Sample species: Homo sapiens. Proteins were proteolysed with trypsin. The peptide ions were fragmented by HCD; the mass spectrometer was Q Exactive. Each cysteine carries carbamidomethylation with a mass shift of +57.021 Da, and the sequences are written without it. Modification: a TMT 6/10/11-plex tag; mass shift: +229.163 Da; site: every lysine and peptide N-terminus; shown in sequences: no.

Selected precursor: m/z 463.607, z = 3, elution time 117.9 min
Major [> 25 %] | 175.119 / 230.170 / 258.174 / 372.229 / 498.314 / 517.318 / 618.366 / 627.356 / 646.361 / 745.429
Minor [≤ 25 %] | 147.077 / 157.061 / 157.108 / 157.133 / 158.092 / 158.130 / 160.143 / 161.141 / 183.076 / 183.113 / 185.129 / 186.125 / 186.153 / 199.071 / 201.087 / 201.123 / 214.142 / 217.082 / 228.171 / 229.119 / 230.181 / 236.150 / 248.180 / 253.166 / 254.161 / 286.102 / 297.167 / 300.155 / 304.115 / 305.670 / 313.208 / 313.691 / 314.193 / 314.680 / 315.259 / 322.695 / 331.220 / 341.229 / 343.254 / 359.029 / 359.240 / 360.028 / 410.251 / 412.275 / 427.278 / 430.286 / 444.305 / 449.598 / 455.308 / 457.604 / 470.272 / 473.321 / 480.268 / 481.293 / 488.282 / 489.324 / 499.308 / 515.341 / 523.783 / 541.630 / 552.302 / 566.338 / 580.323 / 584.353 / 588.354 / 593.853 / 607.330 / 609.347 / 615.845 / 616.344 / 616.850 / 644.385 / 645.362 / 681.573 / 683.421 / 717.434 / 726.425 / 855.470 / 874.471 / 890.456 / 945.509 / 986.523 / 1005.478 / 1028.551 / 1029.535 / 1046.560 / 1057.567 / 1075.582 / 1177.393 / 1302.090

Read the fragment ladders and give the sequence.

Neutral mass 1387.799 Da (precursor m/z 463.607, 3+).

y ladder from the C-terminus, baseline water + proton = 19.018:
y1 175.119: +156.101 = R
y2 331.220: +156.101 = R
y3 444.305: +113.085 = L/I
y4 515.341: +71.036 = A
y5 644.385: +129.044 = E
y? 1046.560: +402.175 = a gap that this step does not resolve
Whole peptide (MH+) minus the last y ion: 342.25 = L/I with the terminal +229.16

The b-ion series, read from the N-terminus, with a start of 1.007 (one proton):
b1 343.254: +342.247 = L/I with the terminal +229.16
b2 430.286: +87.032 = S
b3 517.318: +87.032 = S
b4 646.361: +129.043 = E
b5 745.429: +99.068 = V
b6 874.471: +129.042 = E
b7 945.509: +71.038 = A
From: last b ion; to: whole peptide (MH+ - H2O); difference: 425.29 = a gap that this step does not resolve

The peptide assignment is LSSEVEALRR, for which the calculated mass is 1387.799 Da. These steps cannot tell L from I.

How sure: 99%
Peak labels: 646.361: b4 | 175.119: y1 | 627.356: y5-17 | 372.229: y6^2 | 258.174: y4^2 | 517.318: b3 | 618.366: a4 | 498.314: y4-17 | 230.170: tag ion | 745.429: b5 | 430.286: b2 | 343.254: b1 | 523.783: y9^2 | 499.308: b3-18 | 427.278: y3-17 | 874.471: b6 | 315.259: a1 | 726.425: y6-17 | 945.509: b7 | 157.133: internal-AL-28 | 314.193: y2-17 | 1029.535: y9-17 | 515.341: y4 | 644.385: y5 | 489.324: a3 | 322.695: y5^2 | 717.434: a5 | 412.275: b2-18 | 158.092: y1-17 | 470.272: internal-EALR | 1046.560: y9 | 457.604: p-18^3 | 157.108: y1-18 | 444.305: y3 | 341.229: internal-ALR | 201.123: internal-EV-28 | 199.071: internal-SE-18 | 300.155: internal-VEA | 229.119: internal-EV | 304.115: internal-SSE | 1028.551: y9-18 | 480.268: y8^2 | 331.220: y2 | 855.470: y7-17 | 185.129: internal-AL | 286.102: internal-SSE-18 | 201.087: internal-EA | 217.082: internal-SE | 313.208: y2-18 | 214.142: y3-17^2 | 313.691: y5-18^2 | 183.076: internal-EA-18